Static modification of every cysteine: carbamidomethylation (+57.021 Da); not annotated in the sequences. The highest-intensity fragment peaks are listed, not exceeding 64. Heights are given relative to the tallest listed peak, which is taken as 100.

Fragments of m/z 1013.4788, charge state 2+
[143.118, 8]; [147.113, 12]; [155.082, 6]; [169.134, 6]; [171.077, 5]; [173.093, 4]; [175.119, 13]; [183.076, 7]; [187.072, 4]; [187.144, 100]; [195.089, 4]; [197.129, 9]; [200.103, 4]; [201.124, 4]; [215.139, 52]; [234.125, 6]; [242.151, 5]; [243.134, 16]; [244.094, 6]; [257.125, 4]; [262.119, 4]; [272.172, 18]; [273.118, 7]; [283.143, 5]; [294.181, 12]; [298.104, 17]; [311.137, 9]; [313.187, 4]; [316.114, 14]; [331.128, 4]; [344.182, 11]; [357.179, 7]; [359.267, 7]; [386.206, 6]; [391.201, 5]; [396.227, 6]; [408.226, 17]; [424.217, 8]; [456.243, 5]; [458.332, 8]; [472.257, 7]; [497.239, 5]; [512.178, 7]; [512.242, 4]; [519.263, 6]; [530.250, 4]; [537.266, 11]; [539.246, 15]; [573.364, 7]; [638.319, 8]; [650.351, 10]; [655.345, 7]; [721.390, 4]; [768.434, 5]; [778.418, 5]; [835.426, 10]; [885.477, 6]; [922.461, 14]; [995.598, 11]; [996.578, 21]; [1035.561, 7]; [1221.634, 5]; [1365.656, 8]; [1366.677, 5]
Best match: TLEADMGSGELSGGALENFK
How sure: firm, 99%
Could also be: nothing close
Modified residues: none | Chemical formula: C85H136N22O33S | Monoisotopic mass: 2024.9361 Da | Explained intensity: 61% | Bonds covered: 14 of 19 | From protein: AAA+ ATPase domain-containing protein (CHLRE_11g476050v5, A0A2K3D8D3) | Protein positions: 101-120 | Taxon: Chlamydomonas reinhardtii | Neutral mass: 2024.943 Da | Order taken from the database: T1-L2, A4-D5, G7-E10
Peak labels: 147.113 is y1 | 187.072 is int. AD | 187.144 is a2 | 197.129 is b2-H2O | 201.124 is int. LS | 215.139 is b2 | 234.125 is int. NF-CO | 242.151 is int. GAL | 243.134 is int. LE | 244.094 is int. EN | 262.119 is int. NF | 273.118 is int. SGGA | 294.181 is y2 | 298.104 is int. EAD-H2O | 316.114 is int. EAD | 344.182 is b3 | 357.179 is int. LEN | 391.201 is y3-NH3 | 408.226 is y3 | 512.242 is b5-H2O | 519.263 is y4-H2O | 530.250 is b5 | 537.266 is y4 | 650.351 is y5 | 721.390 is y6 | 778.418 is y7 | 835.426 is y8 | 922.461 is y9 | 1035.561 is y10 | 1365.656 is y14

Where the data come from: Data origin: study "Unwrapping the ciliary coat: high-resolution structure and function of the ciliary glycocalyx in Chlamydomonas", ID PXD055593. organism=Chlamydomonas reinhardtii. The sample: strain: M32; genotype: wild type; material: isolated cilia. Proteins were subjected to digestion with trypsin. Fragmentation was carried out by HCD, with Q Exactive HF as the instrument.